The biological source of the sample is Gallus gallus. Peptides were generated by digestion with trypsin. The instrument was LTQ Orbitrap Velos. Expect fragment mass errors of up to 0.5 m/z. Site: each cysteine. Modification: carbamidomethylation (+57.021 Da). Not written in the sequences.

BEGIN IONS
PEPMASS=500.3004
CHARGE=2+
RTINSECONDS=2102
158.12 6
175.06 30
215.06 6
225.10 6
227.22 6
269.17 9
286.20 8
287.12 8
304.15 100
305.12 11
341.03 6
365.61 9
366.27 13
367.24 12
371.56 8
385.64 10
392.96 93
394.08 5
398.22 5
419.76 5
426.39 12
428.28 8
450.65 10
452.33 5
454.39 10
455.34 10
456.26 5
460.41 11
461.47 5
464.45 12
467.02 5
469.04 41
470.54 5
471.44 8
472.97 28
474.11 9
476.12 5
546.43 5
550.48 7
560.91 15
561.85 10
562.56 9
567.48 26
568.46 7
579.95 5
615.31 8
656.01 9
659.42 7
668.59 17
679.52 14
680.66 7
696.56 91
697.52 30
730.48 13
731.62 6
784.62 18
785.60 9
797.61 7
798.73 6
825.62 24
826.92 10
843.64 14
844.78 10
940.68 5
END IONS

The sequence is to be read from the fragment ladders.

The precursor appears at m/z 500.3004 with charge 2+; its neutral mass is 998.586 Da.

Reading the y ions from the C-terminus, with water plus a proton (19.018) as the start:
y1 175.06: +156.04 = R
y2 304.15: +129.09 = E
y4 546.43: +242.28 = perhaps E + L/I, or K/Q + N (order unknown)
y5 659.42: +112.99 = L/I
y6 730.48: +71.06 = A
y7 843.64: +113.16 = L/I
How far from the last y ion to MH+? 155.95 = R

Start at 1.007 (a proton) and follow the b series from the N-terminus:
b 454.39: +453.38 = residues not identified by this step
b 567.48: +113.09 = L/I
b 696.56: +129.08 = E
b 825.62: +129.06 = E
Final b -> MH+ less water: 155.96 = R

The spectrum is assigned to RLALLEER, calculated mass 998.587 Da. The mass differences alone cannot distinguish L from I.

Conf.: 99%
Peak assignments: {"304.15": "y(2)", "696.56": "b(6)", "697.52": "b(6) iso1", "175.06": "y(1)", "567.48": "b(5)", "825.62": "b(7)", "843.64": "y(7)", "679.52": "b(6)-NH3", "730.48": "y(6)", "454.39": "b(4)", "286.20": "y(2)-H2O", "680.66": "b(6)-NH3 iso1", "797.61": "a(7)", "550.48": "b(5)-NH3", "659.42": "y(5)", "568.46": "b(5) iso1", "158.12": "y(1)-NH3", "731.62": "y(6) iso1", "546.43": "y(4)"}